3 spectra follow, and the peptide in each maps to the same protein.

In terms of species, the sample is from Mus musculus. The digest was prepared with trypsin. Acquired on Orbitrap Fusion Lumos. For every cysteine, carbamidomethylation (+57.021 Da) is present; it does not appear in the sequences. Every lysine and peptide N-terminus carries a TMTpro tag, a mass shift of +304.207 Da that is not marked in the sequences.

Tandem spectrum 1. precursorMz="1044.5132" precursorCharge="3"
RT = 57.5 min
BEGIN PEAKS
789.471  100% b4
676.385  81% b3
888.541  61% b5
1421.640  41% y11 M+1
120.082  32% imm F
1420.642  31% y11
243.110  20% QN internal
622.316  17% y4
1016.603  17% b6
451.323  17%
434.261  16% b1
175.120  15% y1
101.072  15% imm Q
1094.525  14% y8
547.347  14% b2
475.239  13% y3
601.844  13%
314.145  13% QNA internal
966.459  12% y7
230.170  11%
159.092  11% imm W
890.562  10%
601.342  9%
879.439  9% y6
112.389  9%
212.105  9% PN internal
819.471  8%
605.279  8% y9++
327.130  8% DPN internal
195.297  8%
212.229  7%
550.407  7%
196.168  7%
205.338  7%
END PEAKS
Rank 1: ELELVQNAFFTDPNDQSAWFYHR
P(correct): 0.99

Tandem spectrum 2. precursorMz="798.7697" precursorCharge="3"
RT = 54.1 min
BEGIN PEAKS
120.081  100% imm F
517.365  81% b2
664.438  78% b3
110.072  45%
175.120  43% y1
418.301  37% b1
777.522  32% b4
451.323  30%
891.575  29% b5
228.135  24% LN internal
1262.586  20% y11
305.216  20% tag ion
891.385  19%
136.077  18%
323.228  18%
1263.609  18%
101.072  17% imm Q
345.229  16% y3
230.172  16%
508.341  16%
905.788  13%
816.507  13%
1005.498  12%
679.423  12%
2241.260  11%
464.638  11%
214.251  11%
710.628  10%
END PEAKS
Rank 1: LVFLNLQGNSLCQEEGIR
P(correct): 0.99

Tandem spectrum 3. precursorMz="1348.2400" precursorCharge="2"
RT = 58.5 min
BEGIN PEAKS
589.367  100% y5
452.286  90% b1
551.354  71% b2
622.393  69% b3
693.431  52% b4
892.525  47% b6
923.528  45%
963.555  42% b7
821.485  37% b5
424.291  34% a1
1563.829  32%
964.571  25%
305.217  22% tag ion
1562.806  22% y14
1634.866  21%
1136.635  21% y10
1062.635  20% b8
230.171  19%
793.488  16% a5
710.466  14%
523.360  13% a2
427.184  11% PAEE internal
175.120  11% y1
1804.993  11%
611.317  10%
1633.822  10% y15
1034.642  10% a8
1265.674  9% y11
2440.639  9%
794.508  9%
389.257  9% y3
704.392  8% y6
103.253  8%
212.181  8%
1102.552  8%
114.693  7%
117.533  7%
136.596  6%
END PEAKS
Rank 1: FVAAQAAVAPAEELAFTDSLITR
P(correct): 0.99

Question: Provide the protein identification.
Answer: Geranylgeranyl transferase type-2 subunit alpha (Rabggta, Q9JHK4).

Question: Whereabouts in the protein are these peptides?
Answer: FVAAQAAVAPAEELAFTDSLITR (151-173), ELELVQNAFFTDPNDQSAWFYHR (211-233), LVFLNLQGNSLCQEEGIR (535-552).

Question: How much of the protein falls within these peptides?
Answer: The peptides include 64 of the 567 residues of the protein (11%).